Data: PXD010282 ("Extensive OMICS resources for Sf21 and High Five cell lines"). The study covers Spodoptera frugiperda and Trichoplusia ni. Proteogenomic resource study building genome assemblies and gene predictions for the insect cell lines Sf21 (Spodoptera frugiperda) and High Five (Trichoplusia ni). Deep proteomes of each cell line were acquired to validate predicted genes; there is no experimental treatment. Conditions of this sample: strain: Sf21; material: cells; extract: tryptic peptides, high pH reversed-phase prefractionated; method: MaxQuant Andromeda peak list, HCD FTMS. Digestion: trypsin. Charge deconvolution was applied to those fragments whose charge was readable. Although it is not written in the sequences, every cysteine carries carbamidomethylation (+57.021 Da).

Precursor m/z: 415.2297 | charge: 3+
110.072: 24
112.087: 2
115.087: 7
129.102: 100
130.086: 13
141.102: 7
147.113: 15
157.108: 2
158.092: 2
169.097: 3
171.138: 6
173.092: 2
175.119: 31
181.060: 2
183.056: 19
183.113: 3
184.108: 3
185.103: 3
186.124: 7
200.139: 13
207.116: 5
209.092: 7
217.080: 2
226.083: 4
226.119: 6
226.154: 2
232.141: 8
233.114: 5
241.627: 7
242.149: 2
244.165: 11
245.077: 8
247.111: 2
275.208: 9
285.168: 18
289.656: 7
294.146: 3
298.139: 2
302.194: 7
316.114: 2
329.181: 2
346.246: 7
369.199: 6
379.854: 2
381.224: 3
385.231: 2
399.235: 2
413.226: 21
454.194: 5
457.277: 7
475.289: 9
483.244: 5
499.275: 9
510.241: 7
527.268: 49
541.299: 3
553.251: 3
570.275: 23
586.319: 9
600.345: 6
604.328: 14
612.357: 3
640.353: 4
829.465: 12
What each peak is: y1 at 147.113, y2 at 275.208, y3 at 346.246, y4 at 475.289, y5 at 604.328, b2 at 285.168, b3 at 413.226, b3²⁺ at 207.116, b4 at 527.268, b5 at 640.353, y1-H2O at 129.102, y1-NH3 at 130.086, y4-H2O at 457.277, y5-H2O at 586.319, b4-NH3 at 510.241, a3 at 385.231, a4 at 499.275, a5 at 612.357, int(EAK) at 329.181, imm(R-NH3) at 112.087
Suggested sequence: RQQNLEEAKK
Confidence: firm
Close rivals: none in contention
Calculated monoisotopic mass: 1242.6680 Da
Precursor mass error: -0.6 ppm
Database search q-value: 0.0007
Taxon: Spodoptera frugiperda
Precursor neutral mass: 1242.667 Da